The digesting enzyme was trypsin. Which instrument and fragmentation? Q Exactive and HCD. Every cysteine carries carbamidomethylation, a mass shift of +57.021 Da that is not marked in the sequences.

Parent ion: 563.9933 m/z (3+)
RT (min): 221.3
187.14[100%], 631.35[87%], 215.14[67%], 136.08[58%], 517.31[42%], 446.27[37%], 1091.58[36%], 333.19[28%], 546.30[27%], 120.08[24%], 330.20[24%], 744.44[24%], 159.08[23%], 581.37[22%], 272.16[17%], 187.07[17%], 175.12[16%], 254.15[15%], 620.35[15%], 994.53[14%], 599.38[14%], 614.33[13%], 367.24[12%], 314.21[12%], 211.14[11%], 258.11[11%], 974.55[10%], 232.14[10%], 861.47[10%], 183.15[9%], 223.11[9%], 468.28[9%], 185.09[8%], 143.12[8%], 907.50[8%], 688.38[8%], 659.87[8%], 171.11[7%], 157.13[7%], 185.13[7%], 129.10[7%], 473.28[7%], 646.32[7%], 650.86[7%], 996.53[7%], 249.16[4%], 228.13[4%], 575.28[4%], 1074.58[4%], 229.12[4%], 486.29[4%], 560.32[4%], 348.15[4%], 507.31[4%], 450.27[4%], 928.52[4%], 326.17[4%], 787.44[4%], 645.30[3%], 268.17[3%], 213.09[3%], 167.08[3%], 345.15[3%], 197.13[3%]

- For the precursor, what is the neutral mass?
  Using (m/z − 1.00728) × 3, the mass is 1688.958 Da.

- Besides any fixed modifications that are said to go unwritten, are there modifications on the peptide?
  No, none.

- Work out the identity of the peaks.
  175.12 = y1 | 232.14 = y2 | 333.19 = y3 | 446.27 = y4 | 517.31 = y5 | 631.35 = y6 | 744.44 = y7 | 907.50 = y8 | 994.53 = y9 | 1091.58 = y10 | 546.30 = y10++ | 215.14 = b2 | 314.21 = b3 | 486.29 = b5 | 599.38 = b6 | 614.33 = y6-NH3 | 197.13 = b2-H2O | 367.24 = b4-H2O | 468.28 = b5-H2O | 581.37 = b6-H2O | 928.52 = b9-H2O | 187.14 = a2 | 143.12 = internal VA-CO | 157.13 = internal AL-CO | 159.08 = internal TG | 167.08 = internal PS-H2O | 171.11 = internal VA | 183.15 = internal LP-CO | 185.09 = internal PS | 185.13 = internal AL | 211.14 = internal LP | 228.13 = internal LN | 254.15 = internal VAT-H2O | 272.16 = internal VAT | 348.15 = internal PSY | 575.28 = internal PSYLN | 646.32 = internal PSYLNA | 136.08 = Imm-Y

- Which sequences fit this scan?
  #1 TLVATLPSYLNALTGR | 0.90

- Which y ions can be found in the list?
  y1, y2, y3, y4, y5, y6, y7, y8, y9 and y10.